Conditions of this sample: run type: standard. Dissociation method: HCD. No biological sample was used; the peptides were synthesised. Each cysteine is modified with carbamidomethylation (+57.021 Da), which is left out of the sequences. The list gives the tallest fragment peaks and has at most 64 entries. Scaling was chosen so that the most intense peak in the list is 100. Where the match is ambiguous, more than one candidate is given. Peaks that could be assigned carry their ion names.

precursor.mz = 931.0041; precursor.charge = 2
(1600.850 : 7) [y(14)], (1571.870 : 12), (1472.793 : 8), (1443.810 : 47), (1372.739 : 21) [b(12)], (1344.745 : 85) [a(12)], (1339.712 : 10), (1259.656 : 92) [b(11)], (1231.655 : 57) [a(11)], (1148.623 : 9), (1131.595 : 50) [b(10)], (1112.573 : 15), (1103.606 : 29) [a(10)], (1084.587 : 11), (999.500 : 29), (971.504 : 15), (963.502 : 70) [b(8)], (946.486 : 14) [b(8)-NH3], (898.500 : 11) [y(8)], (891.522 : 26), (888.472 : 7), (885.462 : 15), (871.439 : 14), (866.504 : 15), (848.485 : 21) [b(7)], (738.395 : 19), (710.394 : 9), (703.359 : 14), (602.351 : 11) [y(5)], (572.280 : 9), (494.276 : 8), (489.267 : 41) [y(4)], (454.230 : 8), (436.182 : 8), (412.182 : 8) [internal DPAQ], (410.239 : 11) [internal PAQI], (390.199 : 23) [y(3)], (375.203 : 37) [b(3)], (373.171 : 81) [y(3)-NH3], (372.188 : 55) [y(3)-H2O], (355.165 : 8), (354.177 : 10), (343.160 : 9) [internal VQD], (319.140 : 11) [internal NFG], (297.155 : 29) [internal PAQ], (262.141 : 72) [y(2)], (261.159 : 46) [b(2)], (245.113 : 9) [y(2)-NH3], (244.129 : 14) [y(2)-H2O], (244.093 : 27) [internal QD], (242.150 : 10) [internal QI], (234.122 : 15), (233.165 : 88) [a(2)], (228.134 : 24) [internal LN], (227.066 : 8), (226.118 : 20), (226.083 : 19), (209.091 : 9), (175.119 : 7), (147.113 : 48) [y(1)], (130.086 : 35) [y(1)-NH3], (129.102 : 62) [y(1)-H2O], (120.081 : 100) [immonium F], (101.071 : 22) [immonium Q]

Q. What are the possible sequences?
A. FLNFGIRDPAQIVQDK (prob. 99%)

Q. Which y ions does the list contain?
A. y1, y2, y3, y4, y5, y8 and y14.

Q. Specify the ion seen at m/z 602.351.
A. Ion y(5) is the peak at m/z 602.351: the last 5 residues (IVQDK), charge 1+.